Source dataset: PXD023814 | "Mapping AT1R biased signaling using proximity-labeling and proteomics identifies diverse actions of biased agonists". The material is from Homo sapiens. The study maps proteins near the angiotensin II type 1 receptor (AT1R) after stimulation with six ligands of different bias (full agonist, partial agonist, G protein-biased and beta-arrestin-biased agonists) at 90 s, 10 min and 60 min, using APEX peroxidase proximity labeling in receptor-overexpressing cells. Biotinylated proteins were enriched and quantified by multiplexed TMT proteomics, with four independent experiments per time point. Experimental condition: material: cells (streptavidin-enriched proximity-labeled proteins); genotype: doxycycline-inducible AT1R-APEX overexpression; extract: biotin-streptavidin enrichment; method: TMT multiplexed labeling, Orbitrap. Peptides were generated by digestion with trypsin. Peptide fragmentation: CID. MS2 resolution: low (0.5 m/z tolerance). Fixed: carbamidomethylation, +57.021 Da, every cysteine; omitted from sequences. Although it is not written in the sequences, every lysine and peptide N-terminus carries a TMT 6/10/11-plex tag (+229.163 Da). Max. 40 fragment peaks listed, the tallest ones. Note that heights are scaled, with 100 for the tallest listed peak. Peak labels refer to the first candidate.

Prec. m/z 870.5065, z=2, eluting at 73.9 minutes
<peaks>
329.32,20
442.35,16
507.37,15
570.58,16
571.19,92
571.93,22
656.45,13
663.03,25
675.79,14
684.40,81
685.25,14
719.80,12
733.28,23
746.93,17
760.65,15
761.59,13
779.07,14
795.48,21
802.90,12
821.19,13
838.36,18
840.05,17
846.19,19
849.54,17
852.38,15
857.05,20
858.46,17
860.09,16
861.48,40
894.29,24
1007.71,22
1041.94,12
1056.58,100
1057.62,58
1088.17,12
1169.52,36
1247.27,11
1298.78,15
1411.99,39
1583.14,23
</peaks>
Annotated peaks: 1056.58 y9, 571.19 b3, 684.40 b4, 1057.62 y9 13C, 861.48 p-H2O++, 1411.99 y12, 1169.52 y10, 733.28 y6, 1007.71 b7, 329.32 b1, 846.19 y7, 442.35 b2, 507.37 y4, 1298.78 y11, 685.25 b4 13C, 656.45 a4
Suggested sequence: VLEIPLLPENSMR
Estimated probability: 0.90
Mods: only the fixed ones
Formula: C75[13C]4H135N18[15N]O22S
Matched intensity: 60%
Cleavages seen: 7 of 12
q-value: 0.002
From protein: Nuclear factor of activated T-cells, cytoplasmic 1 (NFATC1, O95644)
Residues: 516-528
Protein's organism: Homo sapiens
Measured neutral mass: 1738.998 Da